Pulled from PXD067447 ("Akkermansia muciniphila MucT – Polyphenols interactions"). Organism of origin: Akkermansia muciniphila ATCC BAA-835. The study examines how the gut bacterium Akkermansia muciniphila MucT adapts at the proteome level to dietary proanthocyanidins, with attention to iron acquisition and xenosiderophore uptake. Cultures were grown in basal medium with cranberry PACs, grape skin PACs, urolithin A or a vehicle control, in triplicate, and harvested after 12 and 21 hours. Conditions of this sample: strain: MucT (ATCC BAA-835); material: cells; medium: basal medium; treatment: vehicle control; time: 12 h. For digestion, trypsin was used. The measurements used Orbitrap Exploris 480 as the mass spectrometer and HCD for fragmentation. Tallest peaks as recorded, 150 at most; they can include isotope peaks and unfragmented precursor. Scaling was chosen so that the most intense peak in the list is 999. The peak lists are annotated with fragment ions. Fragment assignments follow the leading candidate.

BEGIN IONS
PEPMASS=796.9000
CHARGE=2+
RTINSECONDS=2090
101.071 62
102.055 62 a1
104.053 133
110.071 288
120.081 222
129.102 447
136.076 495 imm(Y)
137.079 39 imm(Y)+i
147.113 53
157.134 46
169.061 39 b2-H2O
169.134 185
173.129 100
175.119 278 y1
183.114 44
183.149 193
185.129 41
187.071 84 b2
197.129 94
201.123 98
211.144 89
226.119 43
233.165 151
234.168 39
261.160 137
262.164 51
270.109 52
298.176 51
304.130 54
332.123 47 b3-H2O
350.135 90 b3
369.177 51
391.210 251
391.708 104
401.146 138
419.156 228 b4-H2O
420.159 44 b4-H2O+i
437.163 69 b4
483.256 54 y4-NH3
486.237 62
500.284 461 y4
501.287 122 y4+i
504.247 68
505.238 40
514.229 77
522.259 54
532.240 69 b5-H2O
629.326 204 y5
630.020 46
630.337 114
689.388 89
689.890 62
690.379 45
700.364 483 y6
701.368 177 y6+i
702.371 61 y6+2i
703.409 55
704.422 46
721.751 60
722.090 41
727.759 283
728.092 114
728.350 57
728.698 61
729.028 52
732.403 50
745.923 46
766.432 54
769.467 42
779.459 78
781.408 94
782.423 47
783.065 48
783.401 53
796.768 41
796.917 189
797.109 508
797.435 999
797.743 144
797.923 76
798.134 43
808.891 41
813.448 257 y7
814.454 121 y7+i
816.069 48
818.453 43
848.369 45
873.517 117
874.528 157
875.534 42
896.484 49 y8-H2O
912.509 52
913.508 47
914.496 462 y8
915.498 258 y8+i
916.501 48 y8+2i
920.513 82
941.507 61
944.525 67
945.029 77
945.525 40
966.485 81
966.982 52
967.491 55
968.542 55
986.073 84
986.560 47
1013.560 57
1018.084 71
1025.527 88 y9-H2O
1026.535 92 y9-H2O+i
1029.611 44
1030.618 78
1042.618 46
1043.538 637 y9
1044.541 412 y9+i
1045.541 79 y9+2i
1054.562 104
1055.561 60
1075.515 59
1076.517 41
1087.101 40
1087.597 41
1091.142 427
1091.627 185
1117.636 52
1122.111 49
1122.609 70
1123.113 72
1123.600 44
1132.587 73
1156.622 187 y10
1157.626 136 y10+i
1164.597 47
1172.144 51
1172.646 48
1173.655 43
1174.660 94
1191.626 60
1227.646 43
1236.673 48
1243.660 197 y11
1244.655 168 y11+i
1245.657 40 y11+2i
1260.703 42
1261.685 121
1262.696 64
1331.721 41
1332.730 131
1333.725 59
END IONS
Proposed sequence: EGYSIETLAEPLDR (prob. 0.90)
PTMs: none; Molecular formula: C69H109N17O26; Calculated monoisotopic mass: 1591.7730 Da; Precursor mass error: +7.8 ppm; Bonds covered: 10 of 13; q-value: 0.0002; Protein: Chaperone protein HtpG (htpG, B2UP42); Residues whose order the peaks leave open: E1-G2, P11-D13
Likely interfering peptide: IFASGSGVGINLSTLR, charge 2, m/z 796.45; its peaks: b2 261.160, y6 703.409, y8 873.517, y10 1029.611, y12 1173.655, y14 1331.721